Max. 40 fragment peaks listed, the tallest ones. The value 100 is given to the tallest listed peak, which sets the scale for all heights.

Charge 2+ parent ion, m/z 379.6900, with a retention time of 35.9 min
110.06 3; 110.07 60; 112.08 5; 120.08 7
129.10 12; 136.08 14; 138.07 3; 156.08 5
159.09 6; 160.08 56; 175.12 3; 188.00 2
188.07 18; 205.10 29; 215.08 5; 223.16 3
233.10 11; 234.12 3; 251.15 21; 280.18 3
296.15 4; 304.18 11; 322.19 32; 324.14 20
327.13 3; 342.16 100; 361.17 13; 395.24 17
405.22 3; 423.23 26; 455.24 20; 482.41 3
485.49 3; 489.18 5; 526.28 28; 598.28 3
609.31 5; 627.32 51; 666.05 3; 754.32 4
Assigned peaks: H immonium = 110.07 | W immonium = 159.09 | y1 = 205.10 | b2-H2O = 215.08 | int LH-CO = 223.16 | b2 = 233.10 | int LH = 251.15 | int ALH = 322.19 | y2-H2O = 324.14 | y2 = 342.16 | int TALH = 423.23 | y3 = 455.24 | y4 = 526.28 | y5-H2O = 609.31 | y5 = 627.32
Top hit: MTALHW
Match probability: 90%
Could also be: none close
Mods: none | Formula: C35H51N9O8S | Monoisotopic mass: 757.3581 Da | Mass error: +9.6 ppm | Share of listed intensity explained: 67% | Neutral mass: 757.365 Da | Order not shown by the fragments: none

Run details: Organism: Homo sapiens. Fragmentation type: HCD.